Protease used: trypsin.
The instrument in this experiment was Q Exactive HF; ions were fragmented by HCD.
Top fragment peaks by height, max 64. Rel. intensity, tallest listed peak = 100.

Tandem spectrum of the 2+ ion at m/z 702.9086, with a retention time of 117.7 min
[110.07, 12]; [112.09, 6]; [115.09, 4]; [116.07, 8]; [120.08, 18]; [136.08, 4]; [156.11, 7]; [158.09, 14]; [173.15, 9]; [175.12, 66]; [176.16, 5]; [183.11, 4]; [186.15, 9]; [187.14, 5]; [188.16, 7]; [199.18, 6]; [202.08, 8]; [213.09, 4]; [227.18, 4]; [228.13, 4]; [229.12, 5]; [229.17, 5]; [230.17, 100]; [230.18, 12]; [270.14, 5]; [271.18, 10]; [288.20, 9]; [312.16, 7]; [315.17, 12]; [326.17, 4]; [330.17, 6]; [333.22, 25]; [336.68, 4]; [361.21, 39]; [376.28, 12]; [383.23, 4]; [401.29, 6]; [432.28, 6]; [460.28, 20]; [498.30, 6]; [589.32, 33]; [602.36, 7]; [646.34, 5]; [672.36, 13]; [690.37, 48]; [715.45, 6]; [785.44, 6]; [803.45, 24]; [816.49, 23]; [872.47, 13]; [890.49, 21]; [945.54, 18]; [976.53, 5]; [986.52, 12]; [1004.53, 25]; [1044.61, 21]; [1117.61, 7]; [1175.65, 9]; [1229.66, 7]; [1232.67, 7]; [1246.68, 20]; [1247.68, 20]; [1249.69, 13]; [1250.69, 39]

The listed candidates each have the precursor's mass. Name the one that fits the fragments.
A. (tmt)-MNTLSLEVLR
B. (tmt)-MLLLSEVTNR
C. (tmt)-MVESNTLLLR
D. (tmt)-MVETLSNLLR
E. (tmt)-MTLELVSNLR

D
Looking at matched b and y ions, we get 5 for A, 3 for B, 11 for C, 16 for D and 5 for E.

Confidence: near certain
Annotated peaks: {"230.17": "tag ion", "175.12": "y1", "690.37": "b4", "361.21": "b1", "589.32": "b3", "333.22": "a1", "1004.53": "b7", "803.45": "b5", "816.49": "y7", "890.49": "b6", "1044.61": "y9", "460.28": "b2", "945.54": "y8", "158.09": "y1-NH3", "872.47": "b6-H2O", "672.36": "b4-H2O", "315.17": "int LSN", "986.52": "b7-H2O", "271.18": "y2-NH3", "288.20": "y2", "202.08": "int SN", "602.36": "y5", "312.16": "int VET-H2O", "1117.61": "b8", "498.30": "y4-NH3", "785.44": "b5-H2O", "199.18": "int LL-CO", "112.09": "imm(R-NH3)", "330.17": "int VET", "401.29": "y3", "715.45": "y6", "432.28": "a2", "229.12": "int VE", "976.53": "a7", "228.13": "int NL", "227.18": "int LL"}